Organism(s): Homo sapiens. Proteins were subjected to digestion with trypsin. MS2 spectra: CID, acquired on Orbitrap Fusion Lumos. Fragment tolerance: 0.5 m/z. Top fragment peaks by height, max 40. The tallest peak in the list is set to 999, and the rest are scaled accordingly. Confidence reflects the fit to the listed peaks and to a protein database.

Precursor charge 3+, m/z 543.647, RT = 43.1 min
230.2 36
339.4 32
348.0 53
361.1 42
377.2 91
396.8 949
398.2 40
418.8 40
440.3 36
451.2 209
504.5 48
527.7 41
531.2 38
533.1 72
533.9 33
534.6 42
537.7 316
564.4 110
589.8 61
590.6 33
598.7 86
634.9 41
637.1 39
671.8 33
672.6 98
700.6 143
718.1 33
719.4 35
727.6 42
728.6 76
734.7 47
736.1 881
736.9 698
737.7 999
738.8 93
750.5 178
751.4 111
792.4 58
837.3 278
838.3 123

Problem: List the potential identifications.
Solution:
1. (tmtpro)-SREDSWLK(tmtpro) - 0.98

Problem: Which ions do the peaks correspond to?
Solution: 396.8 (b4++), 537.7 (prec-H2O+++), 451.2 (y1), 750.5 (y3), 751.4 (y3 13C), 564.4 (y2), 589.8 (b7++), 792.4 (b4), 440.3 (b5++), 339.4 (b3++)

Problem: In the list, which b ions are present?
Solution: b3, b4, b5 and b7.

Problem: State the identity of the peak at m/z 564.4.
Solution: m/z 564.4 is y2: the last 2 residues (LK), charge 1+.

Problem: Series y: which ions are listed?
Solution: y1, y2 and y3.